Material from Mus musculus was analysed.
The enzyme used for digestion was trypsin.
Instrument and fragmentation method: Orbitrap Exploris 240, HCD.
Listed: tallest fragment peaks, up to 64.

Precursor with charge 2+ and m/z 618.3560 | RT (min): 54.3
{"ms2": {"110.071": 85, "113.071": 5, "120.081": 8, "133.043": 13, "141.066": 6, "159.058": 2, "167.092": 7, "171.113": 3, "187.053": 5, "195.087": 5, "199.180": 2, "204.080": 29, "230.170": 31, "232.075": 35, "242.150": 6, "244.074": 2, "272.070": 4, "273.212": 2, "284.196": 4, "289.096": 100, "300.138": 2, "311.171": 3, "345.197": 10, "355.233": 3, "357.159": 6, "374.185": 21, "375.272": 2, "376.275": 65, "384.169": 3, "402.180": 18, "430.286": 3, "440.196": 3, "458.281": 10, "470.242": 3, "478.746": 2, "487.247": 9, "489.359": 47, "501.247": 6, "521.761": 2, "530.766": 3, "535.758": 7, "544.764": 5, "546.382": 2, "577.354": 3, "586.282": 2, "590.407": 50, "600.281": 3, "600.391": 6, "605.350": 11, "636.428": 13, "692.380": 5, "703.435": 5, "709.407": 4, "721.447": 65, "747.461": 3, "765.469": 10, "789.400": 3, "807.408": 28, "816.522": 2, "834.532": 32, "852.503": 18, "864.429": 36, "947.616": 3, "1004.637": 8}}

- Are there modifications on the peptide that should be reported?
  Yes, it is modified: carbamidomethylation on C1 and a TMT 6/10/11-plex tag on K9.

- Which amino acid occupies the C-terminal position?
  The residue is lysine (K).

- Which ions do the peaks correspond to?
  133.043: a1, 171.113: internal GL, 204.080: a2, 230.170: whole tag, 232.075: b2, 242.150: internal AGL, 284.196: internal GLL, 289.096: b3, 355.233: internal AGLL, 374.185: a4, 376.275: y1, 384.169: b4-H2O, 402.180: b4, 489.359: y2, 590.407: y3, 703.435: y4-H2O, 721.447: y4, 816.522: y5-H2O, 834.532: y5, 947.616: y6, 1004.637: y7

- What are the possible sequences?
  C[+57.0215]AGLLMTLK[+229.1629]
ID confidence: very strong, 99%
Other candidates: nothing close

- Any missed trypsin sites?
  No, none.

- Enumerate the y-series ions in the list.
  y1, y2, y3, y4, y5, y6 and y7.

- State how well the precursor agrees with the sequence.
  Error -0.5 ppm vs. calculated m/z 618.3563.

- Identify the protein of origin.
  Argininosuccinate lyase (Asl, Q91YI0), residues 307 to 315.